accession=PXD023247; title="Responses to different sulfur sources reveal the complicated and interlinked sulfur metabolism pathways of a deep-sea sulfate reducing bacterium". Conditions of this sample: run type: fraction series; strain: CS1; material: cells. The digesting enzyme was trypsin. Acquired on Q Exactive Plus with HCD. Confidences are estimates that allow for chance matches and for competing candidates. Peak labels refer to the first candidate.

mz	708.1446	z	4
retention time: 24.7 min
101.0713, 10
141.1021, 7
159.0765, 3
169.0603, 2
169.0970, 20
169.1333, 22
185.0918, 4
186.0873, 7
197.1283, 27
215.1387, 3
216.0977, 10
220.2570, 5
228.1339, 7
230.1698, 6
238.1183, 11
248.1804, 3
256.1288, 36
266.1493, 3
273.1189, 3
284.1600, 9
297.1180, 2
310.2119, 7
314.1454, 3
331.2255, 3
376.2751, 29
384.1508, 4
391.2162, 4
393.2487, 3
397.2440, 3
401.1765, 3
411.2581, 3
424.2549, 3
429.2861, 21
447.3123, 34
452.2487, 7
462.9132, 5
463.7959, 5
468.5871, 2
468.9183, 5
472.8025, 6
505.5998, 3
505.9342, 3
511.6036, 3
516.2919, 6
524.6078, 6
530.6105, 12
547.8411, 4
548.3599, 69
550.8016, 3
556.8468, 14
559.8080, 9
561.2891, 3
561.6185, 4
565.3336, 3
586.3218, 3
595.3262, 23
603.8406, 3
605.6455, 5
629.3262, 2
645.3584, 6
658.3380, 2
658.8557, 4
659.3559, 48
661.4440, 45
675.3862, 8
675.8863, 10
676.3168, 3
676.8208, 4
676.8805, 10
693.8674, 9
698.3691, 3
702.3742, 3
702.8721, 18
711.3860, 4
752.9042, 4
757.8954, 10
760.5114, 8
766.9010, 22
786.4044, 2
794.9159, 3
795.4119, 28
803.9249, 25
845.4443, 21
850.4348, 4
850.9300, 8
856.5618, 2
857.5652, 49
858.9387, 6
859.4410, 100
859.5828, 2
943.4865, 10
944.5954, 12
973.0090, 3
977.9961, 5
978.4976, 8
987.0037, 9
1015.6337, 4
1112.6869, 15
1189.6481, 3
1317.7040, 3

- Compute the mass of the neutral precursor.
  Taking the proton mass 1.00728 off the m/z and then multiplying by 4 gives 2828.549 Da.

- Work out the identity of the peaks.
  376.28 (y1) | 447.31 (y2) | 548.36 (y3) | 661.44 (y4) | 331.23 (y4++) | 760.51 (y5) | 857.57 (y6) | 429.29 (y6++) | 944.60 (y7) | 472.80 (y7++) | 1015.63 (y8) | 1112.69 (y9) | 556.85 (y9++) | 516.29 (b5++) | 559.81 (b6++) | 1189.65 (b7) | 595.33 (b7++) | 1317.70 (b8) | 659.36 (b8++) | 702.87 (b9++) | 766.90 (b10++) | 795.41 (b11++) | 859.44 (b12++) | 943.49 (b14++) | 987.00 (b15++) | 463.80 (y7-H2O++) | 547.84 (y9-H2O++) | 550.80 (b6-H2O++) | 586.32 (b7-H2O++) | 693.87 (b9-H2O++) | 757.90 (b10-H2O++) | 786.40 (b11-H2O++) | 850.43 (b12-H2O++) | 850.93 (b12-NH3++) | 978.00 (b15-H2O++) | 978.50 (b15-NH3++) | 141.10 (int(PA-CO)) | 159.08 (int(SA)) | 169.10 (int(PA)) | 169.13 (int(PV-CO)) | 185.09 (int(SP)) | 186.09 (int(QG)) | 197.13 (int(PV)) | 215.14 (int(IT)) | 216.10 (int(QS)) | 238.12 (int(PAS-H2O)) | 256.13 (int(PAS)) | 266.15 (int(SPV-H2O)) | 273.12 (int(SQG)) | 284.16 (int(SPV)) | 310.21 (int(PVI)) | 314.15 (int(QGQ)) | 397.24 (int(SPVI)) | 401.18 (int(QSQG)) | 411.26 (int(PVIT)) | 452.25 (int(PASPV)) | 565.33 (int(PASPVI)) | 101.07 (Q immonium) | 230.17 (cleaved tag)

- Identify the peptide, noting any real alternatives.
  (+229.16)-K(+229.16)EGEESAQSQGQPASPVITAK(+229.16) [firm]

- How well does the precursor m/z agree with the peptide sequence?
  Calculated m/z 708.1445 implies an error of +0.2 ppm.